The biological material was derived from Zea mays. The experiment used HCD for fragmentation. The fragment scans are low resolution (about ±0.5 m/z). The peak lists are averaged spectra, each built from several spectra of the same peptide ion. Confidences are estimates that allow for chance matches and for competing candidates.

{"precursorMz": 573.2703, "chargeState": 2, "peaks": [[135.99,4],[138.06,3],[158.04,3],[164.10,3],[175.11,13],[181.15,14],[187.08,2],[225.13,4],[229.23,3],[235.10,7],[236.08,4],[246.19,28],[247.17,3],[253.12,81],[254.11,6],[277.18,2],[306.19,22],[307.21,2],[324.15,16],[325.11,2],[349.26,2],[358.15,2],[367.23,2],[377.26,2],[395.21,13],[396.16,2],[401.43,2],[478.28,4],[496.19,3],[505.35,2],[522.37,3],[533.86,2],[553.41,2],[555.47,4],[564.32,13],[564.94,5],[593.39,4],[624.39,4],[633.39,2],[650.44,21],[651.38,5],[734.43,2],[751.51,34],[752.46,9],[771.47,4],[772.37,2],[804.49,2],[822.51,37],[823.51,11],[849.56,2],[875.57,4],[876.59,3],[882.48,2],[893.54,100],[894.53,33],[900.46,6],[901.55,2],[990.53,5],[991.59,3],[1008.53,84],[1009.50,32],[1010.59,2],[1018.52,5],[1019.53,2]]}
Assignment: HDAATGAFEAR, probability 99%
Theoretical neutral mass: 1144.5261 Da
Order not shown by the fragments: none
Fragment assignments:
  175.11 y1
  225.13 a2
  229.23 y2-NH3
  235.10 b2-H2O
  246.19 y2
  253.12 b2
  306.19 b3-H2O
  324.15 b3
  377.26 b4-H2O
  395.21 b4
  396.16 b4 M+1
  478.28 b5-H2O
  496.19 b5
  522.37 y4
  564.32 p-H2O++
  593.39 y5
  624.39 b7
  650.44 y6
  651.38 y6 M+1
  751.51 y7
  752.46 y7 M+1
  771.47 b8
  772.37 b8 M+1
  804.49 y8-H2O
  822.51 y8
  823.51 y8 M+1
  875.57 y9-H2O
  876.59 y9-H2O M+1
  882.48 b9-H2O
  893.54 y9
  894.53 y9 M+1
  900.46 b9
  901.55 b9 M+1
  990.53 y10-H2O
  1008.53 y10
  1009.50 y10 M+1